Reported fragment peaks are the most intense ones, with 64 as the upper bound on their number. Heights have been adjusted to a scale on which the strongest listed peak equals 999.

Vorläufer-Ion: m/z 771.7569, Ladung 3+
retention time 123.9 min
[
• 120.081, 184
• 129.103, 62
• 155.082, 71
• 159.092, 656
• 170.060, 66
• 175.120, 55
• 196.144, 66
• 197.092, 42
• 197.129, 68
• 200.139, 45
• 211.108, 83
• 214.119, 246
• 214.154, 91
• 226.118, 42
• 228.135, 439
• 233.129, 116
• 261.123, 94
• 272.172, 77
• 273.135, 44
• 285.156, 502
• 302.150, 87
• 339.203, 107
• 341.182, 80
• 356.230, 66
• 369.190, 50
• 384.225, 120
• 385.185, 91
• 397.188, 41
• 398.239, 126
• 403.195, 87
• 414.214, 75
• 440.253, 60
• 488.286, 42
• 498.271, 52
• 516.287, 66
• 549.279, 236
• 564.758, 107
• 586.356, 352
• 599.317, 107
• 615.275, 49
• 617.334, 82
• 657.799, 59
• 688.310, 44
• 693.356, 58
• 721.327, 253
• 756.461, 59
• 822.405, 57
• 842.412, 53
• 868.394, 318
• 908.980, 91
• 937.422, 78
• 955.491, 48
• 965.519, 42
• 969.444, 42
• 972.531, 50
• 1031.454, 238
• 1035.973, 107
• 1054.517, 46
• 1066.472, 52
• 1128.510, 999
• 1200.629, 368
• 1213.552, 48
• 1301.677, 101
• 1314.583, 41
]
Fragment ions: no assignments
Putative peptide: not identified
Observed mass: 2312.249 Da

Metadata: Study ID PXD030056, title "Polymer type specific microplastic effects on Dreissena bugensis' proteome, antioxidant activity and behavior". The origin of the sample is Dreissena rostriformis bugensis. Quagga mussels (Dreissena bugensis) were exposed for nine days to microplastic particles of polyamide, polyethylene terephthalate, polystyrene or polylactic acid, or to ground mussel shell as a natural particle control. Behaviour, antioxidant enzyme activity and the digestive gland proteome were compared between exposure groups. The sample: material: digestive gland. The proteins had been digested by trypsin. Acquisition instrument: Q Exactive HF-X.